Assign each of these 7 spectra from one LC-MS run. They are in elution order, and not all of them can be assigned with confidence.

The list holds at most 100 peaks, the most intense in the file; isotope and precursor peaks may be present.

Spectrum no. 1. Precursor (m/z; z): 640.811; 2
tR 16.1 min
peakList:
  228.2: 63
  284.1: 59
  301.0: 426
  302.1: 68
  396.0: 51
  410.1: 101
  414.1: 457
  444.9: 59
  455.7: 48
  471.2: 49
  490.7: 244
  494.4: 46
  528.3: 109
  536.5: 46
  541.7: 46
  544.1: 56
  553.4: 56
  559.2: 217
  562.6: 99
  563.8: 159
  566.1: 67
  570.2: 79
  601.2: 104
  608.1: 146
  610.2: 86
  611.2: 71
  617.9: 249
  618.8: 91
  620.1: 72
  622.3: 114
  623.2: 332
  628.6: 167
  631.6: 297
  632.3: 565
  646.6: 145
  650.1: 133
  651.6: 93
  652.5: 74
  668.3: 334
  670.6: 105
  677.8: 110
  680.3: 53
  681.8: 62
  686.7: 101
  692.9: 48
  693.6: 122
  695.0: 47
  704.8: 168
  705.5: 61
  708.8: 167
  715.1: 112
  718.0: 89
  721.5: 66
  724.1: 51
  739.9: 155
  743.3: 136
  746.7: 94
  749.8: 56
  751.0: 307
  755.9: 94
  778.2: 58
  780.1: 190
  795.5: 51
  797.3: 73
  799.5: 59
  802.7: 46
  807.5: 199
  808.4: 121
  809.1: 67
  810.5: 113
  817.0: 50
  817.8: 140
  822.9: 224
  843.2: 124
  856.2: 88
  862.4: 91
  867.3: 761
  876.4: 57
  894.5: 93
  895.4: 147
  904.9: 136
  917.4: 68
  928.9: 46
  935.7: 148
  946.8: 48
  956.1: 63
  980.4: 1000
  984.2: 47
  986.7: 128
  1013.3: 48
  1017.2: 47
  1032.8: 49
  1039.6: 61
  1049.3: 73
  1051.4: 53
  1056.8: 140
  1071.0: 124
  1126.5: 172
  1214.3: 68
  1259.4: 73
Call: YHLGC[Carbamidomethyl]NC[Carbamidomethyl]K[TMT6plex]
Conf.: almost certain
Mods: carbamidomethylation on C5, carbamidomethylation on C7 and a TMT 6/10/11-plex tag on K8
Monoisotopic mass: 1279.6005 Da
Protein: Metalloproteinase inhibitor 3 (TIMP3, P35625)
Location: 139-146
Peak labels:
- 867.3: y5
- 980.4: y6
- 490.7: y6^2
- 559.2: y7^2
- 301.0: b2
- 414.1: b3
- 471.2: b4

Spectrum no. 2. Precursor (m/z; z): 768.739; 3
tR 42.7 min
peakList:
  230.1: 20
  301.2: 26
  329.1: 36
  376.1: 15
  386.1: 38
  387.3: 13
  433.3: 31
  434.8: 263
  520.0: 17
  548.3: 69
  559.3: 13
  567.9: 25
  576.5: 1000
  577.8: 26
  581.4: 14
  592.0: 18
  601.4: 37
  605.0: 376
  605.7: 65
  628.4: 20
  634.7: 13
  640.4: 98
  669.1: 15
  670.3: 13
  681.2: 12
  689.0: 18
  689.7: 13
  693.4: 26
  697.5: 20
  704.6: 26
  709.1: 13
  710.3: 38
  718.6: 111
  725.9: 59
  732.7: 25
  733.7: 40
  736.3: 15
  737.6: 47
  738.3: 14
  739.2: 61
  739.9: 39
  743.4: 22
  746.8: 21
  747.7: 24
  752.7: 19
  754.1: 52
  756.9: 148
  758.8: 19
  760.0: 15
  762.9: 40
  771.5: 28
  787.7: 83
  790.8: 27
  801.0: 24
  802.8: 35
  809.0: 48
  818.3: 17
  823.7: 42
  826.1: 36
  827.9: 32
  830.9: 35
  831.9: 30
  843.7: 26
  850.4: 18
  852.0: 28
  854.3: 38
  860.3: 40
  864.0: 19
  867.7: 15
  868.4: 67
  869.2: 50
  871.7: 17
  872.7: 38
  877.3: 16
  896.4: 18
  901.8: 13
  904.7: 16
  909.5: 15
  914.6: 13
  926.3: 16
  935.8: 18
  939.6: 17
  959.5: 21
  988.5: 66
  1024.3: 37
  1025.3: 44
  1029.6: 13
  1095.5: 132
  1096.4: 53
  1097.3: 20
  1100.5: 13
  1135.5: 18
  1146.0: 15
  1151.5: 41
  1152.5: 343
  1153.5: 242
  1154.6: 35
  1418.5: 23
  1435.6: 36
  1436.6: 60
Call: [TMT6plex]-TGPP[Oxidation]GPSGISGP[Oxidation]P[Oxidation]GPP[Oxidation]GPAGK[TMT6plex]
Conf.: less likely
Peak labels:
- 433.3: y2
- 301.2: y4^2
- 771.5: y6
- 386.1: y6^2
- 868.4: y7
- 434.8: y7^2
- 1151.5: y10
- 576.5: y10^2
- 605.0: y11^2
- 1436.6: b14
- 718.6: b14^2

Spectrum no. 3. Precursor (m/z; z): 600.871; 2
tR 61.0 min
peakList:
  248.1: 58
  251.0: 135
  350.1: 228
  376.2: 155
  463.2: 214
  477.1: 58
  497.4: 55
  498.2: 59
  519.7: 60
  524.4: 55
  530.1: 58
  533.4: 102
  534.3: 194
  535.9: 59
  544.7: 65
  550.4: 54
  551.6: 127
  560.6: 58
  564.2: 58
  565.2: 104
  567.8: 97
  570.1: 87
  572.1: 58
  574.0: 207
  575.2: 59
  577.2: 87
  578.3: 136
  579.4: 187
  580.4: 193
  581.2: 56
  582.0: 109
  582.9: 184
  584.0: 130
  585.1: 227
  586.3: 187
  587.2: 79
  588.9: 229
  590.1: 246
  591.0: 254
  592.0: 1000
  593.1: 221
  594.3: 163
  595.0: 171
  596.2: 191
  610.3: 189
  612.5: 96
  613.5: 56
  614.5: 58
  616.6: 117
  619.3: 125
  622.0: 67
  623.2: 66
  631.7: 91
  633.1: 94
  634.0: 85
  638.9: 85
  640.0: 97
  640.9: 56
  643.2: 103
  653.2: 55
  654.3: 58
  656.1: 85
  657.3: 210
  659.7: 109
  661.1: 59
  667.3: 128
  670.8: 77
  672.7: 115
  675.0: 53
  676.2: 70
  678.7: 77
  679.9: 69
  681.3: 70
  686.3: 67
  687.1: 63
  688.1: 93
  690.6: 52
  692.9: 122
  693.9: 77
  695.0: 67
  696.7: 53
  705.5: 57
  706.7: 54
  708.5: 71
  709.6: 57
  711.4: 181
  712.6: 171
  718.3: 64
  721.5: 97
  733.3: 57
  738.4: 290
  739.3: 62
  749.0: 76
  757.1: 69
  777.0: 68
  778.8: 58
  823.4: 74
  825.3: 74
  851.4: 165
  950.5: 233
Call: LHVIFGGTK[TMT6plex]
Conf.: almost certain
Mods: a TMT 6/10/11-plex tag on K9
Monoisotopic mass: 1199.7229 Da
Protein: Endoplasmic reticulum transmembrane helix translocase (ATP13A1, Q9HD20)
Location: 381-389
Peak labels:
- 376.2: y1
- 534.3: y3
- 738.4: y5
- 851.4: y6
- 950.5: y7
- 251.0: b2
- 350.1: b3
- 463.2: b4
- 610.3: b5
- 667.3: b6
- 825.3: b8
- 592.0: precursor-18^2
- 739.3: y5 isotope

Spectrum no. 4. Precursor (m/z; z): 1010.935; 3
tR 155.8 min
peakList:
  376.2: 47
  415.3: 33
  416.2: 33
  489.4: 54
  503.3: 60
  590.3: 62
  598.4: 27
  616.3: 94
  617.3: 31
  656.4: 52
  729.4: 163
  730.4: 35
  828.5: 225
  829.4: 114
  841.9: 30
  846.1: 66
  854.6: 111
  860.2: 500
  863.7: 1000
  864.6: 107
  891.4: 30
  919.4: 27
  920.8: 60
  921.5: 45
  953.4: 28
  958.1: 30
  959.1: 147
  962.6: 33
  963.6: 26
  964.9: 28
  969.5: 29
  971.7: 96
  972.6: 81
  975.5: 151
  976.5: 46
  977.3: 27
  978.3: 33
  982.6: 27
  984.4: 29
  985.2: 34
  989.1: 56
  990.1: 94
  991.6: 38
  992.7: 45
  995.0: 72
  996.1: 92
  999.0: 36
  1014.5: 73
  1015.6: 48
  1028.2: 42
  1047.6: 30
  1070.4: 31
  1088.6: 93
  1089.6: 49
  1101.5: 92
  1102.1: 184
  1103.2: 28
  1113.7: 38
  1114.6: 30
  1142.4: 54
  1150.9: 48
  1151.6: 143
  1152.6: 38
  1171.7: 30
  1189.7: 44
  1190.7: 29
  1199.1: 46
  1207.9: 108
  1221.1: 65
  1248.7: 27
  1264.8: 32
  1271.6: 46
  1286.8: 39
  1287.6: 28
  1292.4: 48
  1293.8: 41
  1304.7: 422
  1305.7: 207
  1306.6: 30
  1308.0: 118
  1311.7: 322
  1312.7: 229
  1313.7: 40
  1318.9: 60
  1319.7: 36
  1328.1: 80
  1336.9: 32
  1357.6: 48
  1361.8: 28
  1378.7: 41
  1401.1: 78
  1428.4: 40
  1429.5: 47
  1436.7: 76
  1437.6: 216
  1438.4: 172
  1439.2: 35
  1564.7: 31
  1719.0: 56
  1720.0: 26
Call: [TMT6plex]-SVSLIVFLTDGK[TMT6plex]PTVGETHTLK[TMT6plex] selected as M+1
Conf.: almost certain
Mods: a TMT 6/10/11-plex tag on the N-terminus, a TMT 6/10/11-plex tag on K12 and a TMT 6/10/11-plex tag on K22
Monoisotopic mass: 3028.7781 Da
Protein: Inter-alpha-trypsin inhibitor heavy chain H5 (ITIH5, Q86UX2)
Location: 397-418
Peak labels:
- 376.2: y1
- 489.4: y2
- 590.3: y3
- 1014.5: y7
- 1113.7: y8
- 1311.7: y10
- 863.7: y12^2
- 971.7: y14^2
- 1151.6: y17^2
- 1207.9: y18^2
- 1308.0: y20^2
- 503.3: b3
- 616.3: b4
- 729.4: b5
- 975.5: b7
- 1088.6: b8
- 1189.7: b9
- 1304.7: b10
- 1361.8: b11
- 1719.0: b12
- 860.2: b12^2
- 959.1: b14^2
- 854.6: y12-18^2
- 598.4: b4-18
- 1171.7: b9-18
- 1286.8: b10-18
- 828.5: y5 or b6
- 1101.5: y16^2 or b17^2
- 617.3: b4 isotope
- 730.4: b5 isotope
- 976.5: b7 isotope
- 1015.6: y7 isotope
- 1089.6: b8 isotope
- 1114.6: y8 isotope
- 1190.7: b9 isotope
- 1287.6: b10-18 isotope
- 1305.7: b10 isotope
- 1312.7: y10 isotope
- 1720.0: b12 isotope

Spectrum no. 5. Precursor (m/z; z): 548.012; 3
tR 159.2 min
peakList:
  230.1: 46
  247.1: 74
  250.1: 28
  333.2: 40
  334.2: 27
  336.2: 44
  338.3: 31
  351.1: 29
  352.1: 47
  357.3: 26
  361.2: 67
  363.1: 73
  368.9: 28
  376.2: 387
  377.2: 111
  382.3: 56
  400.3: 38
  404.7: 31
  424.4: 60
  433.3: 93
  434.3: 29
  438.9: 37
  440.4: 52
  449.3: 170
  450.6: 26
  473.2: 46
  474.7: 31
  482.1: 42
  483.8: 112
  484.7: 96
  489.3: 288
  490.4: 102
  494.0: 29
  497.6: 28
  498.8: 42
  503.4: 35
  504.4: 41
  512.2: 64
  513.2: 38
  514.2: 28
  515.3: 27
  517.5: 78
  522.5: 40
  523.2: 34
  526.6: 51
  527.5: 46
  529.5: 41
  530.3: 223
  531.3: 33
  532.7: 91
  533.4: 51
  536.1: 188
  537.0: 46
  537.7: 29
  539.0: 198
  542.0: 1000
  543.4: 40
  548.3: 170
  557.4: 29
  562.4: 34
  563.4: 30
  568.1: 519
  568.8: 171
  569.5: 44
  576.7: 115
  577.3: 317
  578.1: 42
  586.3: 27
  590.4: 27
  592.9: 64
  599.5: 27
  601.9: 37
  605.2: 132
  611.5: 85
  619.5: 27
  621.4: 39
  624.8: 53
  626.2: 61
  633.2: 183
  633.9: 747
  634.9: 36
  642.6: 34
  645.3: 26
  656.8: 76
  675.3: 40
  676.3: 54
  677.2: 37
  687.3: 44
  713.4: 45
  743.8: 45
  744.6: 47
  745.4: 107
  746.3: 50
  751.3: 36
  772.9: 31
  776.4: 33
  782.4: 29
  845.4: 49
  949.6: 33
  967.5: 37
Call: [TMT6plex]-GIPAPSLTWLK[TMT6plex] selected as M+1
Conf.: almost certain
Mods: a TMT 6/10/11-plex tag on the N-terminus and a TMT 6/10/11-plex tag on K11
Monoisotopic mass: 1640.0067 Da
Protein: Hemicentin-1 (HMCN1, Q96RW7)
Location: 2037-2047
Peak labels:
- 376.2: y1
- 489.3: y2
- 675.3: y3
- 776.4: y4
- 400.3: b2
- 433.3: b7^2
- 483.8: b8^2
- 577.3: b9^2
- 633.2: b10^2
- 568.1: b9-18^2 or b4
- 542.0: precursor-18^3
- 377.2: y1 isotope
- 490.4: y2 isotope

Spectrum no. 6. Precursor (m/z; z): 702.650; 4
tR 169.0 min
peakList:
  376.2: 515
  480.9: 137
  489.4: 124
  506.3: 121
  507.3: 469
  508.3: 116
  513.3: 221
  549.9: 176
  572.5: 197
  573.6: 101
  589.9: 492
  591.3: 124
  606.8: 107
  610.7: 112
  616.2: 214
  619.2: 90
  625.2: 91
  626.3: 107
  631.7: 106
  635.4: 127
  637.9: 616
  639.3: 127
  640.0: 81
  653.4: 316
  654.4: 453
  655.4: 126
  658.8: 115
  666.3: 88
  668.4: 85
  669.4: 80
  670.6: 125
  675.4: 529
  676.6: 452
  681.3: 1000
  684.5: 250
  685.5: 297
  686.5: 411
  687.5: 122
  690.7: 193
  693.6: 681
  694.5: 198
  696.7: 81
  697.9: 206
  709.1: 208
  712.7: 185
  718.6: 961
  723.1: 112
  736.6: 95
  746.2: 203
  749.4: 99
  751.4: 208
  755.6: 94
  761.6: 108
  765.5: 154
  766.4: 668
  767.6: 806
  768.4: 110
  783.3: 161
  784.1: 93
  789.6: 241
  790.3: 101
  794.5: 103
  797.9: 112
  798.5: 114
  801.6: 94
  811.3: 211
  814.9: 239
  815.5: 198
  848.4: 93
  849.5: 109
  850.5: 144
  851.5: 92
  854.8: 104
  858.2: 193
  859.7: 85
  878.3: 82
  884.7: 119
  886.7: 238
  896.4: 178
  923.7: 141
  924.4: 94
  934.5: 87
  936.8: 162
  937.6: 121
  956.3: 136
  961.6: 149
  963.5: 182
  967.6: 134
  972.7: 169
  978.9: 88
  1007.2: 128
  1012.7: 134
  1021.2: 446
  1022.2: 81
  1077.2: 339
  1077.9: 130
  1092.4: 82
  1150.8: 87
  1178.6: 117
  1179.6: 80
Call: [TMT6plex]-QLVDYIHNGFLVPVMGPALHK[TMT6plex] selected as M+1
Conf.: highly likely
Mods: a TMT 6/10/11-plex tag on the N-terminus and a TMT 6/10/11-plex tag on K21
Monoisotopic mass: 2805.5770 Da
Protein: FHF complex subunit HOOK-interacting protein 1B (FHIP1B, Q8N612)
Location: 321-341
Peak labels:
- 376.2: y1
- 513.3: y2
- 626.3: y3
- 794.5: y5
- 1178.6: y9
- 589.9: y9^2
- 923.7: y15^2
- 685.5: b4
- 848.4: b5
- 961.6: b6
- 709.1: b10^2
- 765.5: b11^2
- 1007.2: b16^2
- 1179.6: y9 isotope

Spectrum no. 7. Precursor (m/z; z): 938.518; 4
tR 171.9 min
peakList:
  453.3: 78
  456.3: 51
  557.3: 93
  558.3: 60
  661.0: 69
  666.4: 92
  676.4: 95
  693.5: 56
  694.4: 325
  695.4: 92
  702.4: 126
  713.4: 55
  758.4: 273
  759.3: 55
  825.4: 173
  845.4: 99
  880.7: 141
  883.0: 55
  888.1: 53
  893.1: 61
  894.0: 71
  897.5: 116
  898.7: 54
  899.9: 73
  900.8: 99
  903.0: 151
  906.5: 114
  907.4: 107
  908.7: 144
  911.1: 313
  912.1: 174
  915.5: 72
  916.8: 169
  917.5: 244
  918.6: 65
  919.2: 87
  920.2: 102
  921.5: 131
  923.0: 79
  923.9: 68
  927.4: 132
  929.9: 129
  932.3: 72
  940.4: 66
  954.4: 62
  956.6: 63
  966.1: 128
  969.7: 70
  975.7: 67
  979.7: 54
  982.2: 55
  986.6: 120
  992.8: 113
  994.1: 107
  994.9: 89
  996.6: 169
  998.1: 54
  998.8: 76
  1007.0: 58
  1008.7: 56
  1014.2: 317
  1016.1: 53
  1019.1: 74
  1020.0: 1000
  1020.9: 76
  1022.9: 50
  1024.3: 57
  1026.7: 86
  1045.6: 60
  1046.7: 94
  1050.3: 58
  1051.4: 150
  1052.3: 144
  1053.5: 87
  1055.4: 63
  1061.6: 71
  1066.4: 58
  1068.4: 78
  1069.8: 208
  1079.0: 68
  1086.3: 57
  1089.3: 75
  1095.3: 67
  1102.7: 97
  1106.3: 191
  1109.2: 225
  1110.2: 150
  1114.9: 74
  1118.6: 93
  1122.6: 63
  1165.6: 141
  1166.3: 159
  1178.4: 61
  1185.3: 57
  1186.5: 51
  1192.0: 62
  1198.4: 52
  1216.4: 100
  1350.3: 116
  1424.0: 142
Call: [TMT6plex]-IITHPNFNGN[Ammonia-loss]TLDNDIMLIK[TMT6plex]LSSPATLNSR
Conf.: about even
Close rivals: [TMT6plex]-IITHPNFN[Ammonia-loss]GNTLDNDIMLIK[TMT6plex]LSSPATLNSR [less likely]
Peak labels for the leading candidate:
- 845.4: y8
- 932.3: y9
- 1045.6: y10
- 1051.4: y17^2
- 1109.2: y18^2
- 1165.6: y19^2
- 1216.4: y20^2
- 1350.3: y23^2
- 1424.0: y24^2
- 1020.0: y26^3
- 456.3: b2
- 557.3: b3
- 694.4: b4
- 825.4: b13^2
- 996.6: b16^2
- 1118.6: b18^2
- 903.0: b20^3
- 676.4: b4-18
- 758.4: y7 or y12^2
- 695.4: b4 isotope

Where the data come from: Sample: Homo sapiens. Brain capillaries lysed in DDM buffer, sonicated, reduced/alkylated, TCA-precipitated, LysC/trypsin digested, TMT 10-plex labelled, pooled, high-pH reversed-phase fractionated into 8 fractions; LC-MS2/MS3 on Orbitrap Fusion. Digestion: trypsin. Note that the data were acquired on Orbitrap Fusion with CID fragmentation. Expect fragment mass errors of up to 0.5 m/z.